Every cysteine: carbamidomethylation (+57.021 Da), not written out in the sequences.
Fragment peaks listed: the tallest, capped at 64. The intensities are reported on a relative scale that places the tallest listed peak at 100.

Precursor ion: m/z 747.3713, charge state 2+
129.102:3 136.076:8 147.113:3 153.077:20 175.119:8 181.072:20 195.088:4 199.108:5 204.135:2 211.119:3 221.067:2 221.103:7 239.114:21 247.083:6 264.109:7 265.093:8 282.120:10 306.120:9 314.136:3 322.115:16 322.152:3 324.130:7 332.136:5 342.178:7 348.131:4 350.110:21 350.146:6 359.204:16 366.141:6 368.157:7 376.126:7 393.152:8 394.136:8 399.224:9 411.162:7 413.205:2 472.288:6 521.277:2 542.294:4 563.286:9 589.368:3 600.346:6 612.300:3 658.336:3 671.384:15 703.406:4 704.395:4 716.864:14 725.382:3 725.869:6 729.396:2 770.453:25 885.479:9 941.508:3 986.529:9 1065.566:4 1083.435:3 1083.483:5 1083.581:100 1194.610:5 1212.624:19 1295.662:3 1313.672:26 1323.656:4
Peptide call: [Carbamyl]-HTEPTDVAQLPSR
Probability: 99%
PTMs: carbamylation on the N-terminus; Chemical formula: C62H100N20O23; Calculated mass: 1492.7270 Da; Mass error: +0.7 ppm; Backbone bonds with an ion: 11 of 12; Protein match: Twinfilin-2 (TWF2, Q6IBS0); Residues the ladder does not order: P11-S12
Peak assignments: 153.077 = a1, 175.119 = y1, 181.072 = b1, 199.108 = internal-PT, 264.109 = b2-H2O, 282.120 = b2, 314.136 = internal-PTD, 342.178 = y3-NH3, 359.204 = y3, 393.152 = b3-H2O, 411.162 = b3, 413.205 = internal-PTDV, 472.288 = y4, 542.294 = y10++, 600.346 = y5, 612.300 = internal-PTDVAQ, 671.384 = y6, 770.453 = y7, 885.479 = y8, 986.529 = y9, 1065.566 = y10-H2O, 1083.581 = y10, 1194.610 = y11-H2O, 1212.624 = y11, 1295.662 = y12-H2O, 1313.672 = y12

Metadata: The specimen is from Homo sapiens. Conditions of this sample: clinical group: histologically normal; time: adult; material: monocytes; extract: basic reversed-phase peptide fractionation; method: basic reversed-phase fractionation, LTQ Orbitrap Elite; fraction: 25. The peptide ions were fragmented by HCD.